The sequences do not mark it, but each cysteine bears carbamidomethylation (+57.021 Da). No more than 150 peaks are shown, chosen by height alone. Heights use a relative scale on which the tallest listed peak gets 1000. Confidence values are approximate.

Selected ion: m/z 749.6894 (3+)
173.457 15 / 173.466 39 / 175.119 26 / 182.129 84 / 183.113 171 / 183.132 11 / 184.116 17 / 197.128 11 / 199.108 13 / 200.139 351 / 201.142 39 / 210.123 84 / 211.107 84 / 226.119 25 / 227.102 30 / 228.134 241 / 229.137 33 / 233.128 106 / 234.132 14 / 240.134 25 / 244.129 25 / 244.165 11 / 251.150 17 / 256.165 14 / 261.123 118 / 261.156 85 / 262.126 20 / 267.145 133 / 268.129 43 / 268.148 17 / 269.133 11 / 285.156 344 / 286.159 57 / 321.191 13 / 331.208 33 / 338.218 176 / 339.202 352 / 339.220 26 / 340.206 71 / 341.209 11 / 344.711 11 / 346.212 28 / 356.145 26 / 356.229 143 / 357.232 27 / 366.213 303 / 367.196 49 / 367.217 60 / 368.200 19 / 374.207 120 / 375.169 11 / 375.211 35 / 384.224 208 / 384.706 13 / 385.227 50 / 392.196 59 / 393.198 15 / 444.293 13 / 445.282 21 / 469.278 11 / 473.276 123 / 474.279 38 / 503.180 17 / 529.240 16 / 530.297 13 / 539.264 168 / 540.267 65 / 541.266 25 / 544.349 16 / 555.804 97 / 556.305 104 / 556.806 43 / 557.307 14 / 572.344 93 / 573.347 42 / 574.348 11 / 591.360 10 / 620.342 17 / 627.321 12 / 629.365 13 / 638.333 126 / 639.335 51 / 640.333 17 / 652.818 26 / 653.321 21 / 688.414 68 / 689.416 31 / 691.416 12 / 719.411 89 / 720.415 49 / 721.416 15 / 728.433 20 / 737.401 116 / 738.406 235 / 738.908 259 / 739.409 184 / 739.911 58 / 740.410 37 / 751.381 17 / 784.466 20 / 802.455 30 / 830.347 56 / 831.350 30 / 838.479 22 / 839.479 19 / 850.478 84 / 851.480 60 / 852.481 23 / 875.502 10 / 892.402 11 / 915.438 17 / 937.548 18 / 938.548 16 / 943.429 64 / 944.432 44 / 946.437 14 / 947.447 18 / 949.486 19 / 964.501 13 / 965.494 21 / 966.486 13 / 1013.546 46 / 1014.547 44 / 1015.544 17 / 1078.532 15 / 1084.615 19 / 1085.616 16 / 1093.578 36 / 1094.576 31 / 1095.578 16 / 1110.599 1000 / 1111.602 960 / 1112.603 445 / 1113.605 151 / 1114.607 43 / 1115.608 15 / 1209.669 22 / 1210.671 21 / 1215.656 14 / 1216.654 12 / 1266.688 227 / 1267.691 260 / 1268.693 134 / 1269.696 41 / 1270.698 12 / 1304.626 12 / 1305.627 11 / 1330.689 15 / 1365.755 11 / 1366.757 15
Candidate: HLDYWDLPEEM[Oxidation]NPFLGVR (very likely, 90%)
Mods: oxidation on M11 | Error: -0.1 ppm | Matched intensity: 5% | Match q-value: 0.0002 | Precursor neutral mass: 2246.046 Da
What each peak is: 175.119 y1 | 331.208 y3 | 444.293 y4 | 591.360 y5 | 688.414 y6 | 344.711 y6++ | 802.455 y7 | 949.486 y8 | 1078.532 y9 | 1304.626 y11 | 652.818 y11++ | 251.150 b2 | 529.240 b4 | 830.347 b6 | 943.429 b7 | 915.438 a7 | 653.321 y11++ M+1 | 689.416 y6 M+1 | 831.350 b6 M+1 | 944.432 b7 M+1 | 1305.627 y11 M+1

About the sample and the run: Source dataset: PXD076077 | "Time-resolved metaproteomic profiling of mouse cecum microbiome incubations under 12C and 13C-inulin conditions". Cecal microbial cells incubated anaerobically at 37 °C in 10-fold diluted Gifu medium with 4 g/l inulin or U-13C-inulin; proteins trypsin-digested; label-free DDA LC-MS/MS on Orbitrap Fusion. Proteins were proteolysed with trypsin. Instrument = Orbitrap Fusion; fragmentation = HCD.